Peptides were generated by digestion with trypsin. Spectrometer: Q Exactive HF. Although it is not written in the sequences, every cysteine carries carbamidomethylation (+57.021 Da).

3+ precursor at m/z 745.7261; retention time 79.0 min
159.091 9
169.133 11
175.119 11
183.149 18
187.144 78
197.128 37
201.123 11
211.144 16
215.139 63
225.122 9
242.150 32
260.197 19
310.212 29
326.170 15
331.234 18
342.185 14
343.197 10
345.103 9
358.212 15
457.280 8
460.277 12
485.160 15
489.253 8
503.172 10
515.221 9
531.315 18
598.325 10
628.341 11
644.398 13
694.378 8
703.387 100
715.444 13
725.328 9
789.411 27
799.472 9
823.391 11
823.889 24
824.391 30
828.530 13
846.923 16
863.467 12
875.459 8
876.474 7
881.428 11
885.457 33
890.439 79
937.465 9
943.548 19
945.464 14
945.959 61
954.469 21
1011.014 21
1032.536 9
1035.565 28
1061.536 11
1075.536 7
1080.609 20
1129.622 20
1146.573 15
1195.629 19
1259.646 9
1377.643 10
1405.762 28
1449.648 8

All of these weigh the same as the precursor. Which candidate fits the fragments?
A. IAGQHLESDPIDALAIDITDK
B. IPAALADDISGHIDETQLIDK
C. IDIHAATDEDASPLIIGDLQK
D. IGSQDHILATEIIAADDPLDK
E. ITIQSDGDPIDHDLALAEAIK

Option E. Ion types: b and y; matched: 2 for A, 2 for B, 1 for C, 1 for D and 20 for E.

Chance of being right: 90%
Peak labels: 183.149 -> internal PI-CO, 187.144 -> a2, 197.128 -> b2-H2O, 211.144 -> internal PI, 215.139 -> b2, 242.150 -> internal IQ, 260.197 -> y2, 310.212 -> b3-H2O, 326.170 -> internal DPI, 331.234 -> y3, 343.197 -> internal TIQ, 460.277 -> y4, 531.315 -> y5, 598.325 -> y11^2, 644.398 -> y6, 694.378 -> y13-H2O^2, 703.387 -> y13^2, 715.444 -> y7, 789.411 -> y15^2, 828.530 -> y8, 846.923 -> y16^2, 881.428 -> y17-H2O^2, 890.439 -> y17^2, 943.548 -> y9, 945.464 -> y18-H2O^2, 945.959 -> y18-NH3^2, 954.469 -> y18^2, 1011.014 -> y19^2, 1061.536 -> y20^2, 1080.609 -> y10, 1195.629 -> y11, 1405.762 -> y13
Probable second peptide in the scan: MPIFVPTACANFPHELAYR, charge 3, m/z 745.36; its peaks: 175.119 -> y1, 342.185 -> b3, 489.253 -> b4, 885.457 -> y7, 1146.573 -> y9, 1377.643 -> y11